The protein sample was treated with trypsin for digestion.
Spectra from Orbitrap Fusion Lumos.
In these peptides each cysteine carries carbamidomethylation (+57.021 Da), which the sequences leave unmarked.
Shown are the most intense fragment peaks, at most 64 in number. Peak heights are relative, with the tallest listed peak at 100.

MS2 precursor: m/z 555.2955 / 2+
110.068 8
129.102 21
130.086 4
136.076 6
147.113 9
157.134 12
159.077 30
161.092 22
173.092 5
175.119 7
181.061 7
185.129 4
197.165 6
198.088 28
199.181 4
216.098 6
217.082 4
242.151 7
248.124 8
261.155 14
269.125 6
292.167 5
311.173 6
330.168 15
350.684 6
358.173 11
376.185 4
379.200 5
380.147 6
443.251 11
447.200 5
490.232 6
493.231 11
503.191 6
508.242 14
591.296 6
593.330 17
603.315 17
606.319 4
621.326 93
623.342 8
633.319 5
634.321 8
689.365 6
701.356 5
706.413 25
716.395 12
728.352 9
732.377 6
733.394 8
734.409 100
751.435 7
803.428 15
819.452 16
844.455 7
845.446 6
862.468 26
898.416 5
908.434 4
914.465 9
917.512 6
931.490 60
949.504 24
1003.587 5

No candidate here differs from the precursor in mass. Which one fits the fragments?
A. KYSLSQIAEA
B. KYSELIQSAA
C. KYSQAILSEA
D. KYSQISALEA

Best fit: B
The b and y ions that match come to 2 for A, 10 for B, 2 for C and 2 for D.

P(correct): 99%
Annotation: 161.092 y2, 248.124 y3, 376.185 y4, 292.167 b2, 379.200 b3, 508.242 b4, 621.326 b5, 734.409 b6, 862.468 b7, 949.504 b8, 358.173 y4-H2O, 490.232 b4-H2O, 603.315 b5-H2O, 716.395 b6-H2O, 844.455 b7-H2O, 845.446 b7-NH3, 931.490 b8-H2O, 593.330 a5, 706.413 a6, 159.077 internal SA, 198.088 internal QS-H2O, 216.098 internal QS, 217.082 internal SE, 242.151 internal IQ, 330.168 internal SEL, 380.147 internal YSE, 443.251 internal SELI, 493.231 internal YSEL, 136.076 imm. Y